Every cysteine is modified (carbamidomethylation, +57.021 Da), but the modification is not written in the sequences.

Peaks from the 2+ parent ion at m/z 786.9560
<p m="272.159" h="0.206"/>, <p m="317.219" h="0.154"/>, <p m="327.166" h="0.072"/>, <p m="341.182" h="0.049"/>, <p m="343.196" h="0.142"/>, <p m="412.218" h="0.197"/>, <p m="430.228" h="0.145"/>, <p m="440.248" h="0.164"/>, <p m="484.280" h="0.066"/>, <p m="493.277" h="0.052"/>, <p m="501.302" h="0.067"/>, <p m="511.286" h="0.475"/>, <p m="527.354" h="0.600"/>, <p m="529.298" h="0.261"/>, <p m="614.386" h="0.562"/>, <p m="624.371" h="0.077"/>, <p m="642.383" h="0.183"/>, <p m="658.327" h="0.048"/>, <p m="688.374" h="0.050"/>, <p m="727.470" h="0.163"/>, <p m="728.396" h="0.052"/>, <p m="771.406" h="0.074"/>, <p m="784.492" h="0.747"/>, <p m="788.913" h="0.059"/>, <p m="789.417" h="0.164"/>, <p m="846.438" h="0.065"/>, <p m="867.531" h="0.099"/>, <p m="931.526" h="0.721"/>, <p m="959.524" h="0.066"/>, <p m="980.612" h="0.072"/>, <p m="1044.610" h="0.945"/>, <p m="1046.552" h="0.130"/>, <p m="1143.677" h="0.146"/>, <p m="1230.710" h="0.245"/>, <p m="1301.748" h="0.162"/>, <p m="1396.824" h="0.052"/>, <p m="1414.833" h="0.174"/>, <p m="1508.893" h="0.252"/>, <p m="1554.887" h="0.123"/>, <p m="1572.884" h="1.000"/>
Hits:
* SALASVIM(ox)GLSPILGK | 99%
Error: +1.1 ppm | From protein: Serine/threonine-protein phosphatase 2A 65 kDa regulatory subunit A alpha isoform (Ppp2r1a, Q76MZ3) | Organism: Mus musculus | Order taken from the database: S1-A2, P12-I13, L14-K16
Peak labels:
mz,ion
317.219,y3
527.354,y5
614.386,y6
727.470,y7
784.492,y8
931.526,y9
1044.610,y10
1143.677,y11
1230.710,y12
1301.748,y13
1414.833,y14
272.159,b3
343.196,b4
430.228,b5
529.298,b6
642.383,b7
789.417,b8
846.438,b9
959.524,b10
1046.552,b11
867.531,y9-CH4SO
980.612,y10-CH4SO
1396.824,y14-H2O
412.218,b5-H2O
511.286,b6-H2O
624.371,b7-H2O
771.406,b8-H2O
501.302,a6

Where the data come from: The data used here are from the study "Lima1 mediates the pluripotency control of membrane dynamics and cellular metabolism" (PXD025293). Taxon: Mus musculus. Sample conditions: treatment: proximity-dependent biotinylation of Lima1 interactors; extract: anti-biotin antibody enrichment of biotinylated peptides. Protease for the digest: trypsin. Instrument used: timsTOF Pro. Multiply charged fragments may be listed at their singly charged m/z, since the data were charge-deconvoluted.